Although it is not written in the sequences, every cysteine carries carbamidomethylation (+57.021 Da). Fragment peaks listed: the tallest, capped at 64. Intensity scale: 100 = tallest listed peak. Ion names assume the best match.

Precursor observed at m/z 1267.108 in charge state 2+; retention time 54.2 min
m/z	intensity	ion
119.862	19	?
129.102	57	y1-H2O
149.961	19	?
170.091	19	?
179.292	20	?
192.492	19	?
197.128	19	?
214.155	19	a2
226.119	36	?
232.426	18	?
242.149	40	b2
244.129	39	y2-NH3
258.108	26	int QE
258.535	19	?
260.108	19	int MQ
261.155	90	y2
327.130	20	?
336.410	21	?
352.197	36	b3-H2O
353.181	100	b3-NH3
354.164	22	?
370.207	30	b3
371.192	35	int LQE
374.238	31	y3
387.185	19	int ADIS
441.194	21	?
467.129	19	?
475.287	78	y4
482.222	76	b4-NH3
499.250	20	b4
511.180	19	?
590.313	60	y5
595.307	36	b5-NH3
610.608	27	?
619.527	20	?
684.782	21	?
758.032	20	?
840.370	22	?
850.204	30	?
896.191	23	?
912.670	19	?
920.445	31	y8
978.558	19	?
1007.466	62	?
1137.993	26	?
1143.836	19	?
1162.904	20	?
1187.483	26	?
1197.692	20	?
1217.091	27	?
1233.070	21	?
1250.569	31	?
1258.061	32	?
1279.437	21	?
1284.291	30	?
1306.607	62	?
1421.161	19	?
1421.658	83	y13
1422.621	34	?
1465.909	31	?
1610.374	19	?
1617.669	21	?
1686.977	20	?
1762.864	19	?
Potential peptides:
  QLQELEDKQN[Deamidated]ADISAMQDTINK [98%]
Mods: deamidation on N10 | Elemental formula: C104H173N29O42S | Protein: Neurofilament light polypeptide (NEFL, P07196) | Position in protein: 332-353

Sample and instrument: Taxon: Homo sapiens. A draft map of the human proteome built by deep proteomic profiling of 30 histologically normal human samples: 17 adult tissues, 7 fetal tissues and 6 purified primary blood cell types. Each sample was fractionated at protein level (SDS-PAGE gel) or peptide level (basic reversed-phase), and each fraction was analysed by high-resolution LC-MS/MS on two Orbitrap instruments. Conditions of this sample: clinical group: histologically normal; time: adult; material: spinal cord; extract: basic reversed-phase peptide fractionation; method: basic reversed-phase fractionation, LTQ Orbitrap Elite; fraction: 22. Digestion protease: trypsin. The method of fragmentation was HCD.